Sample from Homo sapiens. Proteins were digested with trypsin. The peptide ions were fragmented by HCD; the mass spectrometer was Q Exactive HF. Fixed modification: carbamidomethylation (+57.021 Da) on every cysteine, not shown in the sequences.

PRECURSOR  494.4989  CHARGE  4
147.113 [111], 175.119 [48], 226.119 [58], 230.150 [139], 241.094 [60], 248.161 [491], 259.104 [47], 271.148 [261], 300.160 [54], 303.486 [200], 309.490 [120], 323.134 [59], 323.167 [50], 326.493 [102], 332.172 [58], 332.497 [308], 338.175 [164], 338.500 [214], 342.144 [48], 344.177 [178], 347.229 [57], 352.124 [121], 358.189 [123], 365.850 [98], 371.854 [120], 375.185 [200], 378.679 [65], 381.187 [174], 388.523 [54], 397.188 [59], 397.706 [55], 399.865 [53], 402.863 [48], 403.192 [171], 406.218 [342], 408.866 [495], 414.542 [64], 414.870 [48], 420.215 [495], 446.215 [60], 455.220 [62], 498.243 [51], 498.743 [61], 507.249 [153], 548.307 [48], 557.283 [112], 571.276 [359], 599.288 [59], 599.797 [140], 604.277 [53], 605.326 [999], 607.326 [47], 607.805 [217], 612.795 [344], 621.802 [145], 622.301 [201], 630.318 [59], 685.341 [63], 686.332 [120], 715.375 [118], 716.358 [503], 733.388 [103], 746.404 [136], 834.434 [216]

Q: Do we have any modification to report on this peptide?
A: No.

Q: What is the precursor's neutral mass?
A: A neutral mass of 1973.966 Da follows from (m/z − 1.00728) × 4.

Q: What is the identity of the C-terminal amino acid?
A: That is lysine (K).

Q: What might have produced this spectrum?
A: SRGRASSHSSQTQGGGSVTK (0.99)

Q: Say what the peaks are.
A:
* 147.11 = y1
* 248.16 = y2
* 347.23 = y3
* 548.31 = y6
* 605.33 = y7
* 733.39 = y8
* 834.43 = y9
* 420.22 = b8²⁺
* 309.49 = b9³⁺
* 507.25 = b10²⁺
* 338.50 = b10³⁺
* 571.28 = b11²⁺
* 381.19 = b11³⁺
* 621.80 = b12²⁺
* 414.87 = b12³⁺
* 230.15 = y2-H2O
* 715.38 = y8-H2O
* 716.36 = y8-NH3
* 358.19 = y8-H2O²⁺
* 685.34 = b7-NH3
* 455.22 = b9-NH3²⁺
* 498.24 = b10-H2O²⁺
* 612.80 = b12-H2O²⁺
* 259.10 = internal GGGS
* 498.74 = b10-H2O²⁺ 13C
* 622.30 = b12²⁺ 13C

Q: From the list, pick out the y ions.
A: y1, y2, y3, y6, y7, y8 and y9.